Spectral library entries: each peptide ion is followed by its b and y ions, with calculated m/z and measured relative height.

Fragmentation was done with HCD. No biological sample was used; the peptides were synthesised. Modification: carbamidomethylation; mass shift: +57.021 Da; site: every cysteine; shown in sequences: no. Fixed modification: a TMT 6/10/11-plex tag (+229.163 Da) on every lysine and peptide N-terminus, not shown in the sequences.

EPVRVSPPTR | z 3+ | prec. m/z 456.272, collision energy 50
BEGIN PEAKS
175.119, 64 [y1]
235.640, 2 [y4^2]
276.167, 4 [y2]
356.221, 27 [b4^2]
359.213, 100 [b1]
373.219, 20 [y3]
405.755, 6 [b5^2]
449.271, 16 [b6^2]
456.266, 43 [b2]
470.272, 24 [y4]
504.801, 2 [y9^2]
555.334, 18 [b3]
557.304, 15 [y5]
656.373, 10 [y6]
END PEAKS

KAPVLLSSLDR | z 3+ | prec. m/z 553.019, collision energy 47
BEGIN PEAKS
175.119, 100 [y1]
290.146, 5 [y2]
294.218, 37 [b1^2]
329.736, 46 [b2^2]
378.263, 20 [b3^2]
403.230, 3 [y3]
427.797, 60 [b4^2]
484.339, 33 [b5^2]
490.262, 6 [y4]
540.881, 8 [b6^2]
577.294, 12 [y5]
584.397, 2 [b7^2]
587.428, 12 [b1]
658.465, 5 [b2]
690.378, 9 [y6]
803.462, 6 [y7]
854.586, 3 [b4]
902.531, 2 [y8]
967.670, 2 [b5]
999.583, 7 [y9]
1070.620, 4 [y10]
END PEAKS

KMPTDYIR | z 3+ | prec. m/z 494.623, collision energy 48
BEGIN PEAKS
175.119, 100 [y1]
288.203, 10 [y2]
294.218, 34 [b1^2]
359.738, 22 [b2^2]
408.264, 2 [b3^2]
451.266, 78 [y3]
458.788, 9 [b4^2]
516.302, 81 [b5^2]
566.293, 7 [y4]
587.428, 9 [b1]
597.833, 1 [b6^2]
667.341, 6 [y5]
718.469, 3 [b2]
764.394, 14 [y6]
895.434, 6 [y7]
END PEAKS

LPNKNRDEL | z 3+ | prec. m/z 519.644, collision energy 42
BEGIN PEAKS
132.102, 10 [y1]
343.254, 100 [b1]
440.307, 2 [b2]
456.308, 25 [b4^2]
502.290, 3 [y6^2]
513.329, 17 [b5^2]
532.273, 4 [y4]
554.350, 6 [b3]
559.312, 3 [y7^2]
607.838, 68 [y8^2]
646.315, 4 [y5]
1214.669, 5 [y8]
END PEAKS